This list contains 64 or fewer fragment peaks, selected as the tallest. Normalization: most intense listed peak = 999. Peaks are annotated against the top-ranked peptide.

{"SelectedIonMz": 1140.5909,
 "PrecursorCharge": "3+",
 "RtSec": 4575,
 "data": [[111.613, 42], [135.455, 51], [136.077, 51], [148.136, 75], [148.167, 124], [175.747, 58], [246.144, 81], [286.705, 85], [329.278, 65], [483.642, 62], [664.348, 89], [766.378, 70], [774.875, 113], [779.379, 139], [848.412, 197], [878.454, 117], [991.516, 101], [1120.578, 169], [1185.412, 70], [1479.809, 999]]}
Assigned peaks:
664.348,b6
779.379,b7
878.454,b8
1120.578,b10
774.875,b14^2
848.412,b15^2
Best match: LGEHNIDVLEGNEQFINAAKIITHPNFNGNT
Est. probability: 60%
Alternatives: other 40%
Observed mass: 3418.751 Da

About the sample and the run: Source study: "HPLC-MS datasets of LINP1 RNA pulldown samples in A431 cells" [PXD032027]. Species sampled: Homo sapiens. Conditions of this sample: strain: A431; extract: RNA pulldown, in-gel tryptic digest. Proteins were digested with trypsin. The fragmentation method was HCD, and the measurements were made on Orbitrap Fusion.